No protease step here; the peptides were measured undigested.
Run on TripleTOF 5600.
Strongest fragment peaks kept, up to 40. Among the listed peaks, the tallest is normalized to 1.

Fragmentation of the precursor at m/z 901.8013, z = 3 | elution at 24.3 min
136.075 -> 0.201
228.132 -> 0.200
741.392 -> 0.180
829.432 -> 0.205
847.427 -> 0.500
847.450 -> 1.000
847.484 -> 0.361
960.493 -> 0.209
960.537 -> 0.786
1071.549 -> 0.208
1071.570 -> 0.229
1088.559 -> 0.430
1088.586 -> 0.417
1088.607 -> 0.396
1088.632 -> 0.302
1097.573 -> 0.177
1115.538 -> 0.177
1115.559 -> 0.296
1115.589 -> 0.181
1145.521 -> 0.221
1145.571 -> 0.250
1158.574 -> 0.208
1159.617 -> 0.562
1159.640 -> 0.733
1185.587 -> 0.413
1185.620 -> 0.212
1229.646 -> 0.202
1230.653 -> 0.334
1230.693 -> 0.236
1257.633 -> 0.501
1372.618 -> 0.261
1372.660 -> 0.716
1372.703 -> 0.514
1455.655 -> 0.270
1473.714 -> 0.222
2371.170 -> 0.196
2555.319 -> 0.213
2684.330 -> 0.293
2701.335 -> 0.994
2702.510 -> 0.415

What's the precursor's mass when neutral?
A neutral mass of 2702.382 Da follows from (m/z − 1.00728) × 3.

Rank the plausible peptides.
{"LNEDLRSWTAADTAAQITQRKWE": 0.99}

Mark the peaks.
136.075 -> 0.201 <none>
228.132 -> 0.200 <b2>
741.392 -> 0.180 <b6>
829.432 -> 0.205 <y6-H2O>
847.427 -> 0.500 <none>
847.450 -> 1.000 <y6>
847.484 -> 0.361 <none>
960.493 -> 0.209 <none>
960.537 -> 0.786 <y7>
1071.549 -> 0.208 <y8-NH3>
1071.570 -> 0.229 <none>
1088.559 -> 0.430 <none>
1088.586 -> 0.417 <y8>
1088.607 -> 0.396 <none>
1088.632 -> 0.302 <none>
1097.573 -> 0.177 <b9-H2O>
1115.538 -> 0.177 <b9>
1115.559 -> 0.296 <none>
1115.589 -> 0.181 <none>
1145.521 -> 0.221 <none>
1145.571 -> 0.250 <none>
1158.574 -> 0.208 <none>
1159.617 -> 0.562 <y9>
1159.640 -> 0.733 <none>
1185.587 -> 0.413 <none>
1185.620 -> 0.212 <b21²⁺>
1229.646 -> 0.202 <y21-H2O²⁺>
1230.653 -> 0.334 <y10>
1230.693 -> 0.236 <none>
1257.633 -> 0.501 <b11>
1372.618 -> 0.261 <none>
1372.660 -> 0.716 <b12>
1372.703 -> 0.514 <none>
1455.655 -> 0.270 <b13-H2O>
1473.714 -> 0.222 <b13>
2371.170 -> 0.196 <none>
2555.319 -> 0.213 <none>
2684.330 -> 0.293 <none>
2701.335 -> 0.994 <none>
2702.510 -> 0.415 <none>

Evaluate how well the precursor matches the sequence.
Since the calculated m/z is 901.7877, the error works out to +15.1 ppm.

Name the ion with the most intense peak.
The ion at m/z 847.450 is y6, corresponding to the last 6 residues (TQRKWE), charge 1+.